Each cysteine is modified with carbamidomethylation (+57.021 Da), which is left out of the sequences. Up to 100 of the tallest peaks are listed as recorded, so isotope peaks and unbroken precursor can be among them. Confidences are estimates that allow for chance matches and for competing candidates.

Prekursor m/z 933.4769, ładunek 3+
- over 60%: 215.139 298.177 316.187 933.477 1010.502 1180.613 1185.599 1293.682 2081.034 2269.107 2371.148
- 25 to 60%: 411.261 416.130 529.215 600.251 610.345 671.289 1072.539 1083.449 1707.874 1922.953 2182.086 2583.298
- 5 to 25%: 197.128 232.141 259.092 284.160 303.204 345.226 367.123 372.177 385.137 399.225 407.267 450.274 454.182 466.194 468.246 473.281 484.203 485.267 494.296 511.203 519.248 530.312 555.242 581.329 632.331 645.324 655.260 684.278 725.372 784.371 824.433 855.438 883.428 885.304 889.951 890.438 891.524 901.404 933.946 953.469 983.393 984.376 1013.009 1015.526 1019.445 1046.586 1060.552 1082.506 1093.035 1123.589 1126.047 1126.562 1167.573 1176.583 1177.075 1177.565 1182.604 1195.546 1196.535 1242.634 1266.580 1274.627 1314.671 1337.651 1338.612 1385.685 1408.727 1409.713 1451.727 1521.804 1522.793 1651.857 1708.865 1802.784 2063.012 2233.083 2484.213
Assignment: TITITSTGTGSAGELDLGLGEVDHQLGR [99%]
PTMs: none
Error: -0.2 ppm
Organism: Danio rerio
Stretches of unproven order: T1-I2, G8-T9, G10-S11, G13-E14, G27-R28
Marked peaks:
b2-H2O+: 197.128
b2+: 215.139
y2+: 232.141
b3-H2O+: 298.177
b3+: 316.187
y3+: 345.226
int(LDLG): 399.225
b4-H2O+: 411.261
y8-H2O++: 468.246
y4+: 473.281
b5+: 530.312
y5+: 610.345
y6+: 725.372
y7+: 824.433
y17++: 889.951
parent+++: 933.477
y8+: 953.469
y9+: 1010.502
y10+: 1123.589
y23-H2O++: 1126.047
y24-H2O++: 1176.583
y24-H2O++ isotope: 1177.075
y11+: 1180.613
y24++: 1185.599
y12+: 1293.682
y13+: 1408.727
y14+: 1521.804
y16+: 1707.874
y16+ isotope: 1708.865
y19+: 1922.953
y21-H2O+: 2063.012
y21+: 2081.034
y22+: 2182.086
y23+: 2269.107

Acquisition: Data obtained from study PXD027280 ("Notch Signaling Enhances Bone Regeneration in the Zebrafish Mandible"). Sample: Danio rerio. Sample conditions: material: regenerating mandible tissue. Enzyme used for proteolysis: trypsin. Instrument for these spectra: Q Exactive HF. The peak lists were processed by MaxQuant, which moves fragments of known charge to their 1+ m/z.